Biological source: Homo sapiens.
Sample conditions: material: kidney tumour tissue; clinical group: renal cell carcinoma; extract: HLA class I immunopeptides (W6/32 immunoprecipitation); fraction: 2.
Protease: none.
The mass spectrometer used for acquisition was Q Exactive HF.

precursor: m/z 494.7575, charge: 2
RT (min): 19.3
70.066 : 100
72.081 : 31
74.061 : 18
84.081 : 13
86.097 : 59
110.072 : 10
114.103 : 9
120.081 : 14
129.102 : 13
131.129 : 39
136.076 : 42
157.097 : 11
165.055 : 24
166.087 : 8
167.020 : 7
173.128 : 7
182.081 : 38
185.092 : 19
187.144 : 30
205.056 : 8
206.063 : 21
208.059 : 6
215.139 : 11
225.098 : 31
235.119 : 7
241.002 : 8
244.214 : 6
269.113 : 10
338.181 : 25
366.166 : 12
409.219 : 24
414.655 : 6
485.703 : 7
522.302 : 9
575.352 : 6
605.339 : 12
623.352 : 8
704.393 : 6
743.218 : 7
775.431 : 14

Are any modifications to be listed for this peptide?
No, nothing to report.

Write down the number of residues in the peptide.
9 amino acid residues.

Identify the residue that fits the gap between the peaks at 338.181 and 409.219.
The spacing comes out at 71.038. That corresponds to alanine (A), residue mass 71.037.

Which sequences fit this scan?
* SHLALTPSY - firm, 99%

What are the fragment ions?
ion	m/z
y1	182.081
y2	269.113
y3	366.166
b2	225.098
b3	338.181
b4	409.219
b5	522.302
b6	623.352
b6-H2O	605.339
internal PS-CO	157.097
internal PS	185.092
internal LT-CO	187.144
internal LT	215.139
immonium P	70.066
immonium T	74.061
immonium L/I	86.097
immonium H	110.072
immonium Y	136.076

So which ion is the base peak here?
m/z 70.066 is labelled immonium P, which refers to the immonium ion of proline.